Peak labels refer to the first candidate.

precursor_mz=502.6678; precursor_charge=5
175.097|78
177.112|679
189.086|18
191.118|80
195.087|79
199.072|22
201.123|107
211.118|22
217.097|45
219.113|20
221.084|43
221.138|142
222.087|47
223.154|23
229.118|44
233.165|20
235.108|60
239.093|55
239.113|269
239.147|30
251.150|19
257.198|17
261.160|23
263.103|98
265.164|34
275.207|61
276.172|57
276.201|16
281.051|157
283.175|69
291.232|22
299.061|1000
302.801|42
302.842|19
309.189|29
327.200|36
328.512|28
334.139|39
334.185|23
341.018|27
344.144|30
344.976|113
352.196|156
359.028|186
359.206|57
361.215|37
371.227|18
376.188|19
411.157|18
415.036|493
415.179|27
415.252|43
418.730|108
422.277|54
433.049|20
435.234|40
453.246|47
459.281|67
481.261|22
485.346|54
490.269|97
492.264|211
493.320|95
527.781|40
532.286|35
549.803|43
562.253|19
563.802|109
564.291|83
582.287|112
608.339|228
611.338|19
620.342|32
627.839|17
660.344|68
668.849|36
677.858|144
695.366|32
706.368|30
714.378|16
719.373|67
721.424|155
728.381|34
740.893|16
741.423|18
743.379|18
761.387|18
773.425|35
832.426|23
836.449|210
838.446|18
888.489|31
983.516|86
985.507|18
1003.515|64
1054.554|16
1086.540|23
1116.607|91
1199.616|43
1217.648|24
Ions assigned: 275.207: y2 +KK | 422.277: y3 +F | 608.339: y5 +DA | 721.424: y6 +L | 361.215: y6 2+ | 836.449: y7 +D | 418.730: y7 2+ | 983.516: y8 +F | 492.264: y8 2+ | 328.512: y8 3+ | 1054.554: y9 +A | 527.781: y9 2+ | 239.113: b2 +TH | 352.196: b3 +L | 453.246: b4 +T | 582.287: b5 +E | 695.366: b6 +L | 490.269: b8 2+ +QR | 563.802: b9 2+ +F | 620.342: b10 2+ +L | 677.858: b11 2+ +D | 728.381: b12 2+ +T | 257.198: y2-H2O | 334.185: b3-H2O | 435.234: b4-H2O | 481.261: b8-H2O 2+ | 611.338: b10-H2O 2+ | 668.849: b11-H2O 2+ | 719.373: b12-H2O 2+ | 211.118: a2 | 334.139: int. AFD | 344.144: int. DLD | 376.188: int. FLD | 415.179: int. DLDA | 532.286: int. RFLD
Peptide candidates:
#1 THLTELQRFLDTAFDLDAFKK (almost certain, 99%)
From protein: 2-oxoglutarate dehydrogenase complex component E1 (Ogdh, Q60597) | Residues: 1001-1021 | Neutral mass: 2508.303 Da | Order not fixed by the main ion series: T1-H2, Q7-R8, D17-A18

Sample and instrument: Derived from Mus musculus. Sample conditions: strain: NRAS-mutated mouse melanoma cells; material: cultured melanoma cells; medium: HAM F-12 with 10% fetal bovine serum; extract: anti-ARAF immunoprecipitation, on-bead tryptic digest. Digested with trypsin. Acquisition: HCD on Q Exactive HF-X.